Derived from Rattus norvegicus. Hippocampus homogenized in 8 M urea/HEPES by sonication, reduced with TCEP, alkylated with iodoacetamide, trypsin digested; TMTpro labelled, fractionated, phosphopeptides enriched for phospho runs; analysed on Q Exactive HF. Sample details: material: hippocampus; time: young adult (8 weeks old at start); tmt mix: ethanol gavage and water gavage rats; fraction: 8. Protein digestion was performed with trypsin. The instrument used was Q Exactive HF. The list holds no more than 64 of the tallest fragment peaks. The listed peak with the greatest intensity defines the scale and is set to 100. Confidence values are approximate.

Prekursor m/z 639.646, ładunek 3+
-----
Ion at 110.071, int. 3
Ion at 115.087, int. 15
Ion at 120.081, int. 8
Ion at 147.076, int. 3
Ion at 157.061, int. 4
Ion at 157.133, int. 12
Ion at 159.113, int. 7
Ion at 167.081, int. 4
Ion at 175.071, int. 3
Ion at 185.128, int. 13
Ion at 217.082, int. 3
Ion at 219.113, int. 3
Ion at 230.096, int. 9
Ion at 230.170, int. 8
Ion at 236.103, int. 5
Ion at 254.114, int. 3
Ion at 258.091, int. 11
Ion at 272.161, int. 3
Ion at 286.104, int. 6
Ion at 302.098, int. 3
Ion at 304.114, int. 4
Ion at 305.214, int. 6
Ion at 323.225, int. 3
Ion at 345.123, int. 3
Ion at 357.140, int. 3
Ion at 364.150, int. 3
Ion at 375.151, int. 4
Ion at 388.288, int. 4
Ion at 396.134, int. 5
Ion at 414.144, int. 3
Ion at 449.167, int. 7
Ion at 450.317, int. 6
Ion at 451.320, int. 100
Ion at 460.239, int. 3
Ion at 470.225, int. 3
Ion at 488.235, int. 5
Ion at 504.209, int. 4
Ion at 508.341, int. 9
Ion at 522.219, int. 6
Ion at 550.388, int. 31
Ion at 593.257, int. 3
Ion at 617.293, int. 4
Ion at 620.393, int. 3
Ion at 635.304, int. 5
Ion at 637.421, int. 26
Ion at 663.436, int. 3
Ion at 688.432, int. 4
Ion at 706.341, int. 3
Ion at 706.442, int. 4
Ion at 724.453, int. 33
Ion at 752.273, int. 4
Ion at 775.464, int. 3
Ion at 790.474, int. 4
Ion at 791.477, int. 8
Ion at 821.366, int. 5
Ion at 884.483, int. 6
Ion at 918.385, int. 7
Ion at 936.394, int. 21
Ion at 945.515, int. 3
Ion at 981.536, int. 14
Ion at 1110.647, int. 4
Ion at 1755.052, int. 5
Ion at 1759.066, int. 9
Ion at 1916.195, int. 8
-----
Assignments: y1 +K[TMTpro] at 451.320, y2 +V at 550.388, y3 +S at 637.421, y4 +S at 724.453, y5 +C[Carbamidomethyl] at 884.483, y6 +P at 981.536, b2 +IA at 185.128, b3 +S at 272.161, b5 +SE at 488.235, b6 +F at 635.304, b7 +A at 706.341, b8 +D at 821.366, b9 +D at 936.394, y3-NH3 at 620.393, y4-H2O at 706.442, b5-H2O at 470.225, b6-H2O at 617.293, b9-H2O at 918.385, a2 at 157.133, a5 at 460.239, int(SS-CO) at 147.076, int(SS-H2O) at 157.061, int(SS) at 175.071, int(SE) at 217.082, int(FA) at 219.113, int(PC[Carbamidomethyl]-CO) at 230.096, int(PC[Carbamidomethyl]) at 258.091, int(SSE-H2O) at 286.104, int(ADD) at 302.098, int(SSE) at 304.114, int(PC[Carbamidomethyl]S) at 345.123, int(SEF) at 364.150, int(ASSE) at 375.151, int(FADD) at 449.167, imm(F) at 120.081, whole tag at 305.214
Ranking:
* IASSEFADDPC[Carbamidomethyl]SSVK[TMTpro] (prob. 99%)
Mods: carbamidomethylation on C11 and a TMTpro tag on K15; Molecular formula: C75[13C]7H130N18[15N]2O30S; Monoisotopic mass: 1915.9158 Da; Share of listed intensity explained: 72%; Bonds covered: 12 of 14; Precursor neutral mass: 1915.916 Da; Residues whose order the peaks leave open: I1-A2, S4-E5